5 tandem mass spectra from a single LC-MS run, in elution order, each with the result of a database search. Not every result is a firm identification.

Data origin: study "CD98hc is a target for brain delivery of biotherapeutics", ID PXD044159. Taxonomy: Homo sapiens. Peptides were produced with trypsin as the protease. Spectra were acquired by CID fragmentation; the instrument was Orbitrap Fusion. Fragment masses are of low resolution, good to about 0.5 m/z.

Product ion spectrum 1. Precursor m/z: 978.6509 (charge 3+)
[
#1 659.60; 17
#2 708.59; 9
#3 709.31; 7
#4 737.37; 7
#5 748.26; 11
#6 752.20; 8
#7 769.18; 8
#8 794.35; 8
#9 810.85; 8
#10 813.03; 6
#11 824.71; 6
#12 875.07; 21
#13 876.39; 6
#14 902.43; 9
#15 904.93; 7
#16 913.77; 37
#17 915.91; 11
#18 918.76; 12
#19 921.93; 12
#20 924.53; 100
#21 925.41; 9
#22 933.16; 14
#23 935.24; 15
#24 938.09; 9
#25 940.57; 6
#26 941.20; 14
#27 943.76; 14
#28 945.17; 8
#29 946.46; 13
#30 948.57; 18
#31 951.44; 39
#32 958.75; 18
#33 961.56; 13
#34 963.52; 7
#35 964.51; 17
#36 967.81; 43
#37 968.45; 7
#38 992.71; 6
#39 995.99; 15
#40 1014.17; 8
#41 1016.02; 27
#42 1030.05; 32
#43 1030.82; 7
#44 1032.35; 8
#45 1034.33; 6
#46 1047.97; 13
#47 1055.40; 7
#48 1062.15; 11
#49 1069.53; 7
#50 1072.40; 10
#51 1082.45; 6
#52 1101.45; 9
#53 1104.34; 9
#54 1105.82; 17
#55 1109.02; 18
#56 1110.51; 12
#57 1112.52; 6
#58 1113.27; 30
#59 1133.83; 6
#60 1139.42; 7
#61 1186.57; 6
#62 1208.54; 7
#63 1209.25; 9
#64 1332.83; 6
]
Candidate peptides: no confident match

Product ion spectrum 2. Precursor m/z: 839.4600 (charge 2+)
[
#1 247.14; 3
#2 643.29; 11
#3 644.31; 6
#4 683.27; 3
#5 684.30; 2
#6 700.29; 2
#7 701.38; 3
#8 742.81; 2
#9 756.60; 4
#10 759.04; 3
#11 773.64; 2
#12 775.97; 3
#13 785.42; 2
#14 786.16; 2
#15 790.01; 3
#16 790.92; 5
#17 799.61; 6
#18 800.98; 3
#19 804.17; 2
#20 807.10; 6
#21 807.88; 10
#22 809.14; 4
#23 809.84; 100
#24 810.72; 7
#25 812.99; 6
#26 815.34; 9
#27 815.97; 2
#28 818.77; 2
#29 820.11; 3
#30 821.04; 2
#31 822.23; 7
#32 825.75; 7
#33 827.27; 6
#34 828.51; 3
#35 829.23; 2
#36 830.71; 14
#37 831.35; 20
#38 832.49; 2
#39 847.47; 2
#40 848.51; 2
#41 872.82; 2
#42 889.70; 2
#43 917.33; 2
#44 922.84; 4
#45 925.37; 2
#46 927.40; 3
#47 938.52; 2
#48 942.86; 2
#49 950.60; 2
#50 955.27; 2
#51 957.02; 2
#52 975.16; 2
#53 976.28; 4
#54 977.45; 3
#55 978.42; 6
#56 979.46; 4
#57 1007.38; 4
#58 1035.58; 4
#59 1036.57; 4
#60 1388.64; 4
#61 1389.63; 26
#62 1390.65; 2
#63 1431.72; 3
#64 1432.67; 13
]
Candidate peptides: no peptide assigned

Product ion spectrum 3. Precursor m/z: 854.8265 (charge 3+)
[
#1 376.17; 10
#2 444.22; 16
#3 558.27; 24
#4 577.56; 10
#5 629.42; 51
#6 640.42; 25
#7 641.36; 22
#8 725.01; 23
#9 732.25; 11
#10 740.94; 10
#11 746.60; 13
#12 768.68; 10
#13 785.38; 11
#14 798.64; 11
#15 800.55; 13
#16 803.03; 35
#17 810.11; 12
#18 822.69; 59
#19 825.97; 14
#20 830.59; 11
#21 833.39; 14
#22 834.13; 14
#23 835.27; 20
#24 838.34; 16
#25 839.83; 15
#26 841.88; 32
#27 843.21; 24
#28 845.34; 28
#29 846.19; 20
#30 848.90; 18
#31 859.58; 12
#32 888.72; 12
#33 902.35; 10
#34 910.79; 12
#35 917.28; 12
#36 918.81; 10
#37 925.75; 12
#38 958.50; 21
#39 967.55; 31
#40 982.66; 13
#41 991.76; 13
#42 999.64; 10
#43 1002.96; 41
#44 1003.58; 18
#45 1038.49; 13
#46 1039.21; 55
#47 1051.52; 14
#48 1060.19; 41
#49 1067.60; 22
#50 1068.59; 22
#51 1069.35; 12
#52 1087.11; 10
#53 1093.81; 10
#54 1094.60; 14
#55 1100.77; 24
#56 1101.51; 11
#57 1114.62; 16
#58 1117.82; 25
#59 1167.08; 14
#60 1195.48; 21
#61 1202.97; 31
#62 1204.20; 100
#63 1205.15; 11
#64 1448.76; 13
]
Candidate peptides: no peptide assigned

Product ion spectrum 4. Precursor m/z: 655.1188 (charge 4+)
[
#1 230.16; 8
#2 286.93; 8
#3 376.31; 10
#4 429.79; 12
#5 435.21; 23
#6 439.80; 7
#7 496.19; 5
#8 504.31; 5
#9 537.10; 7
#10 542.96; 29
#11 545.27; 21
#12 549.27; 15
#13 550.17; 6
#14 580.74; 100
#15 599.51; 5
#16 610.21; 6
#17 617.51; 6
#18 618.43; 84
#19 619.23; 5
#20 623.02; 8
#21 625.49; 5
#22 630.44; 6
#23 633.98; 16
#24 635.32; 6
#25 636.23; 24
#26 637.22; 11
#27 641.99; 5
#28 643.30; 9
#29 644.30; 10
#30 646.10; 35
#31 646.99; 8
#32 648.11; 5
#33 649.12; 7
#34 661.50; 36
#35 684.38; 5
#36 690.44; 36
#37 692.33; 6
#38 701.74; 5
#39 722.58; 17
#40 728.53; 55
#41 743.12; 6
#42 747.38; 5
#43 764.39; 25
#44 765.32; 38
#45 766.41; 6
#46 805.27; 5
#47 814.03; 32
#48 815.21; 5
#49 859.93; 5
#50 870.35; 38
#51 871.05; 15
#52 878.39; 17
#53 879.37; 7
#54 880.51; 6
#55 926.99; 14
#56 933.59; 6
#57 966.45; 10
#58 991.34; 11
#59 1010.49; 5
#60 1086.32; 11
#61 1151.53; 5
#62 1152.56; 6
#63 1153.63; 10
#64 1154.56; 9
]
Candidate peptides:
  [TMT6plex]-RK[TMT6plex]DPELWGSVLLESNPYR (98%)
Mods: a TMT 6/10/11-plex tag on the N-terminus and a TMT 6/10/11-plex tag on K2
Intensity explained: 48%
Source protein: Clathrin heavy chain 1 (CLTC, Q00610)
Residues the ladder does not order: R1-D3, P4-L6, G8-S9, P16-R18
Ion assignments: {"429.79": "b3++", "435.21": "y3", "439.80": "y7++", "496.19": "y8++", "542.96": "b5++ or b10+++", "549.27": "y4", "550.17": "y4 isotope", "599.51": "b6++", "636.23": "y5", "637.22": "y5 isotope", "661.50": "b13+++", "690.44": "b14+++", "692.33": "b7++", "728.53": "b15+++", "747.38": "y6-H2O", "764.39": "b9++", "765.32": "y6", "766.41": "y6 isotope", "814.03": "b10++", "870.35": "b11++", "878.39": "y7", "879.37": "y7 isotope", "926.99": "b12++", "991.34": "y8 or b13++"}

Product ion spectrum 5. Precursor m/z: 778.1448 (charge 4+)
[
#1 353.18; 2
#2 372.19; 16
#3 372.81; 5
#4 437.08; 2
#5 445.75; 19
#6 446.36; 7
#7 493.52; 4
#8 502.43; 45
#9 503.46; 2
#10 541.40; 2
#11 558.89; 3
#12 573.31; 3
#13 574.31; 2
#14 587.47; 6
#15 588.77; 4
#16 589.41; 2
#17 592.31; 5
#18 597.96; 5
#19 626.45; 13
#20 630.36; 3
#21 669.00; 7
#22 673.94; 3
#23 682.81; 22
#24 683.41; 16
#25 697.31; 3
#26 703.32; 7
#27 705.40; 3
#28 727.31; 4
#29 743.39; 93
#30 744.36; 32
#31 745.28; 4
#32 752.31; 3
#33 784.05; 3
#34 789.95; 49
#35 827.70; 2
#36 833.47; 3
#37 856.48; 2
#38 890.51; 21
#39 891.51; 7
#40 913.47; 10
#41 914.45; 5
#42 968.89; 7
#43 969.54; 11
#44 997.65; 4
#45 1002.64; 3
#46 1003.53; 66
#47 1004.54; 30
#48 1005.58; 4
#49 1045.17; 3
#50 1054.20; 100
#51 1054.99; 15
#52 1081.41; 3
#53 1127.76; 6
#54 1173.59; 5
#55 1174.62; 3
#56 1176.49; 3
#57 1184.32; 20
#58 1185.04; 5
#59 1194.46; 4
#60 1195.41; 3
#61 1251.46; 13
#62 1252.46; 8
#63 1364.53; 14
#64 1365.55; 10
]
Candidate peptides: unassigned